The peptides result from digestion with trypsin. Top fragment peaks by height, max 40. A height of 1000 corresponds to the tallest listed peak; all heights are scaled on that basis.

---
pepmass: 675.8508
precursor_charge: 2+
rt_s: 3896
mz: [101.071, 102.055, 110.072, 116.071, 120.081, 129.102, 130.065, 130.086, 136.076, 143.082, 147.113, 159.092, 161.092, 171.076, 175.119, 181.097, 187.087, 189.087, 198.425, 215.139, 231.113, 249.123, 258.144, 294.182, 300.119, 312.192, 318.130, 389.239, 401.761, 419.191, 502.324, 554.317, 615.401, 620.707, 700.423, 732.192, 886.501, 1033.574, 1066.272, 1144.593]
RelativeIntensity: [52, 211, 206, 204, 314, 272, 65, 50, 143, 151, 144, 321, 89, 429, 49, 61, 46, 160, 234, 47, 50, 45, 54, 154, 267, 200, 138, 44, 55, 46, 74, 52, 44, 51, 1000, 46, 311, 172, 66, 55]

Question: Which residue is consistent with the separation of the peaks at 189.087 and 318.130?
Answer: That is a gap of 129.043, so it matches glutamate (E) (residue mass 129.043).

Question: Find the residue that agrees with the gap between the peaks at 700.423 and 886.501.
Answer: The spacing of 186.078 matches tryptophan (W), whose residue mass is 186.079.

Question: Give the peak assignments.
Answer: E immonium at 102.055, F immonium at 120.081, y1-H2O+ at 129.102, y1-NH3+ at 130.086, y1+ at 147.113, W immonium at 159.092, a2+ at 161.092, b2-H2O+ at 171.076, b2+ at 189.087, internal TL at 215.139, y2-H2O+ at 258.144, internal PTL-H2O at 294.182, b3-H2O+ at 300.119, internal PTL at 312.192, b3+ at 318.130, y3+ at 389.239, y4+ at 502.324, internal PTLLE at 554.317, y6+ at 700.423, y7+ at 886.501, y8+ at 1033.574

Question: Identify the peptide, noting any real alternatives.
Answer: STEFWPTLLEK
Match confidence: 0.99

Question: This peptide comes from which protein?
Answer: Calpain C (C02 family) (A0A3Q0KMT5), residues 264 to 274 (other genes whose proteins hold it: 2).